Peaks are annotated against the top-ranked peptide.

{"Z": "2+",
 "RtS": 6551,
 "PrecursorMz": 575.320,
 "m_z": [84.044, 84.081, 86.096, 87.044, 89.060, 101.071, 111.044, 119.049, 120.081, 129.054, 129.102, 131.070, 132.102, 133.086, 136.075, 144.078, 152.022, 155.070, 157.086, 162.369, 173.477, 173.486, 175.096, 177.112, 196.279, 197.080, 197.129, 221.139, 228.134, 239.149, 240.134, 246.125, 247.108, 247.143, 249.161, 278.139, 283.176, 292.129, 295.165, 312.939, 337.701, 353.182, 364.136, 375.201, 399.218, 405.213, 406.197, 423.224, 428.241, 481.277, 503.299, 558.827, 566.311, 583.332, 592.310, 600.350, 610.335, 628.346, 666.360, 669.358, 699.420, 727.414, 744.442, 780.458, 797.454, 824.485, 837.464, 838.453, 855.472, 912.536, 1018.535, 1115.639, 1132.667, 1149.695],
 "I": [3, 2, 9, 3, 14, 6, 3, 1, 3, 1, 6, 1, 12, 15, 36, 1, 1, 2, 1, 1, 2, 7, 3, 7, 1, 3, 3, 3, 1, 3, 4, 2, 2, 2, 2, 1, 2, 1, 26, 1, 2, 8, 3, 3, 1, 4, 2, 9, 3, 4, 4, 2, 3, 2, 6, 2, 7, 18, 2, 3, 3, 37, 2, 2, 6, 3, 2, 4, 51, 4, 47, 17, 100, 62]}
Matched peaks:
ion	m/z
y1 +L	132.102
y2 +Y	295.165
y3 +Q	423.224
y5 +FV	669.358
y6 +K	797.454
b3 +[Gln->pyro-Glu]-QLQ	353.182
b4 +K	481.277
b5 +F	628.346
b6 +V	727.414
b7 +Q	855.472
b7++	428.241
b8 +Y	1018.535
y3-H2O	405.213
y3-NH3	406.197
b5-H2O	610.335
b7-H2O	837.464
b7-NH3	838.453
a1	84.044
a2	197.129
a5	600.350
a6	699.420
precursor-H2O++	566.311
internal VQ	228.134
internal FV	247.143
internal QY	292.129
internal FVQ	375.201
internal QKFV	503.299
imm. K-NH3	84.081
imm. L/I	86.096
imm. Q	101.071
imm. F	120.081
imm. Y	136.075
First choice: [Gln->pyro-Glu]-QLQKFVQYL (prob. 99%)
PTMs: cyclisation to pyroglutamate on the N-terminus | Formula: C56H84N12O14 | Theoretical neutral mass: 1148.6230 Da | Backbone bonds with an ion: 6 of 8 | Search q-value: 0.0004 | Measured neutral mass: 1148.625 Da

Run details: The sample originates from Homo sapiens. Sample conditions: run type: fraction series; strain: SK-N-MC expressing HLA-A*02:01; material: cells; health: Ewing sarcoma; treatment: untreated; extract: HLA class I peptides (bb7.2 immunoprecipitation); fraction: 6. Proteolytic digestion was not part of the sample preparation. Instrument = Orbitrap Fusion.